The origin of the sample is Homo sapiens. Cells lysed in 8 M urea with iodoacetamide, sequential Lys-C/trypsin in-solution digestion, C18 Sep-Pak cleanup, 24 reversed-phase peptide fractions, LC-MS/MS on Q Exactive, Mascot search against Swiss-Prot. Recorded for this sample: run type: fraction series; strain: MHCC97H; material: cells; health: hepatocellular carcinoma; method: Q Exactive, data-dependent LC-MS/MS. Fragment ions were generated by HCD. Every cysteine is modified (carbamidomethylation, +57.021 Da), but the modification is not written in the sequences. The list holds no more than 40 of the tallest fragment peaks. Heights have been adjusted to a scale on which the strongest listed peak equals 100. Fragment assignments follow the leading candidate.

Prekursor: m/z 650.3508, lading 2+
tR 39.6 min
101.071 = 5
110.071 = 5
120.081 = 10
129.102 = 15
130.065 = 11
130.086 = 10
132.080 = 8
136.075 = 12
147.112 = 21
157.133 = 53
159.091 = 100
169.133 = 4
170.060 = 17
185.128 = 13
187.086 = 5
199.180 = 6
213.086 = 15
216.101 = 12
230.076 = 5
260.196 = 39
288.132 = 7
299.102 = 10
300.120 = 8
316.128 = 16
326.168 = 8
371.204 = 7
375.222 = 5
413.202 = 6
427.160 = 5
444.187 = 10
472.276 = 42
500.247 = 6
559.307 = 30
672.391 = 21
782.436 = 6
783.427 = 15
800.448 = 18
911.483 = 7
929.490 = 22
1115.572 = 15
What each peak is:
y1	147.112
y2	260.196
y3	375.222
y4	472.276
y5	559.307
y6	672.391
y7	800.448
y8	929.490
y9	1115.572
b2	185.128
b3	371.204
b4	500.247
y1-H2O	129.102
y1-NH3	130.086
y7-H2O	782.436
y7-NH3	783.427
y8-H2O	911.483
a2	157.133
int(PD)	213.086
int(WE-CO)	288.132
int(SPD)	300.120
int(WE)	316.128
int(PDI)	326.168
int(LSPD)	413.202
int(WEQ)	444.187
imm Q	101.071
imm W	159.091
Peptide call: AIWEQLSPDIK (0.99)
Modified residues: none; Calculated mass: 1298.6871 Da; Precursor mass error: -0.0 ppm; Cleavages seen: 9 of 10; From protein: Dehydrogenase/reductase SDR family member 9 (DHRS9, Q9BPW9); Protein positions: 225-235; Organism: Homo sapiens; Neutral mass: 1298.687 Da; Residues the ladder does not order: A1-I2